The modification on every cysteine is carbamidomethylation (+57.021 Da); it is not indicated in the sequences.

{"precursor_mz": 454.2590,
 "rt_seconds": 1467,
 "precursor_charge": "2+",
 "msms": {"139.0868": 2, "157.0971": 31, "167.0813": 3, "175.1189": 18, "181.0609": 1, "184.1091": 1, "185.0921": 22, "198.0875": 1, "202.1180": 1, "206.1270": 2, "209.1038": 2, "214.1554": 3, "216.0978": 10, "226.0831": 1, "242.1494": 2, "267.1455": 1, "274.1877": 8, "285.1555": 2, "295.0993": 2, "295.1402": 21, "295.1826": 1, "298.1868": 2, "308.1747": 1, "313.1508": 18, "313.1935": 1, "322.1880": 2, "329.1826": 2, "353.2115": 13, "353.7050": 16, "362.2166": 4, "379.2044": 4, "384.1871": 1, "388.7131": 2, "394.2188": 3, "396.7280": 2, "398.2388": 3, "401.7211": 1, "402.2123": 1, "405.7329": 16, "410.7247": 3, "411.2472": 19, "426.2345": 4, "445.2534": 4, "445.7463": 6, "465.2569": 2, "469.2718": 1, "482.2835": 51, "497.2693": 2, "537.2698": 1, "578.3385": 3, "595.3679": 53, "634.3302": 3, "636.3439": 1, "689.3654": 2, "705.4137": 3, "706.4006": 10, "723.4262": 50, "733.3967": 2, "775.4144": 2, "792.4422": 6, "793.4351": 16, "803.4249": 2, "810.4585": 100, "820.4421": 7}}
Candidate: PSQLAHVR 99%
Elemental formula: C39H66N14O11
Monoisotopic mass: 906.5035 Da
Share of listed intensity explained: 89%
Cleavages seen: 7 of 7
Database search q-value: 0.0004
From protein: Apolipoprotein A-I (LOC127362115, A0A8P4GDQ8)
Protein's organism: Dicentrarchus labrax
Observed mass: 906.503 Da
Order taken from the database: none
Assigned peaks:
y1 +R: 175.1189
y2 +V: 274.1877
y3 +H: 411.2472
y4 +A: 482.2835
y5 +L: 595.3679
y5²⁺: 298.1868
y6 +Q: 723.4262
y6²⁺: 362.2166
y7 +S: 810.4585
y7²⁺: 405.7329
b2 +PS: 185.0921
b3 +Q: 313.1508
b4 +L: 426.2345
b5 +A: 497.2693
b6 +H: 634.3302
b7 +V: 733.3967
y3-NH3: 394.2188
y4-NH3: 465.2569
y5-NH3: 578.3385
y6-NH3: 706.4006
y6-NH3²⁺: 353.7050
y7-H2O: 792.4422
y7-NH3: 793.4351
y7-H2O²⁺: 396.7280
b2-H2O: 167.0813
b3-H2O: 295.1402
a2: 157.0971
a3: 285.1555
a4: 398.2388
precursor-H2O²⁺: 445.2534
precursor-NH3²⁺: 445.7463
internal-SQ-H2O: 198.0875
internal-AH: 209.1038
internal-QL-CO: 214.1554
internal-SQ: 216.0978
internal-QL: 242.1494
internal-LAH: 322.1880
internal-SQL: 329.1826

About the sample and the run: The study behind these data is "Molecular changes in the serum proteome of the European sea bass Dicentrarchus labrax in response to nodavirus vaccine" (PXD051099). This one is from Dicentrarchus labrax. Serum proteins run briefly into SDS-PAGE, excised as a single band, trypsin digested; peptides separated by reverse-phase nanoLC (Vanquish Neo) and analysed label-free on an Orbitrap Exploris 480. The sample: material: blood serum. The peptides come from proteins digested with trypsin. Acquisition was done on Orbitrap Exploris 480.